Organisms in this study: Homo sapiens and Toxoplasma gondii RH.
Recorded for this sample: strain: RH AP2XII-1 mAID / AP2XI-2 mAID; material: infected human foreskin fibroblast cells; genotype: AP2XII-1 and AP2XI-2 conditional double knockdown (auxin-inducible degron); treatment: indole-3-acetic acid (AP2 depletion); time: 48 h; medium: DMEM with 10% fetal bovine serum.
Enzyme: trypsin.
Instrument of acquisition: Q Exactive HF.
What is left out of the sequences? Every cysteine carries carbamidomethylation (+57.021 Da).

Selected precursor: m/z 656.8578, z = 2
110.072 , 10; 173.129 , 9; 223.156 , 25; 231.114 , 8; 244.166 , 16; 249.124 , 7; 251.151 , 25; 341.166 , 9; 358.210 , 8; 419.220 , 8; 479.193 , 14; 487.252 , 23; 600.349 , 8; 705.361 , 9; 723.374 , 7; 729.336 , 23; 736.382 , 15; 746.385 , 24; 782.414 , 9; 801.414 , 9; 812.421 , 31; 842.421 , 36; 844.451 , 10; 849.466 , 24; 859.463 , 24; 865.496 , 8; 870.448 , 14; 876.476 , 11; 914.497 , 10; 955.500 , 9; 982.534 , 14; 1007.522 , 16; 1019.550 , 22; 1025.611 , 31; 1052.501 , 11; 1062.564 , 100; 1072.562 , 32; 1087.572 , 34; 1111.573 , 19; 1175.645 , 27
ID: HLWEYLLNPK (confidence 99%)
Modifications: none
Molecular formula: C64H93N15O15
Theoretical neutral mass: 1311.6976 Da
Bonds covered: 6 of 9
Species: Toxoplasma gondii
Neutral mass: 1311.701 Da
Stretches of unproven order: W3-Y5, P9-K10
Explained peaks:
  244.17 y2
  358.21 y3
  1062.56 y8
  1175.65 y9
  251.15 b2
  729.34 b5
  842.42 b6
  955.50 b7
  859.46 y7-NH3
  419.22 b3-H2O
  223.16 a2
  479.19 int. WEY
  110.07 imm H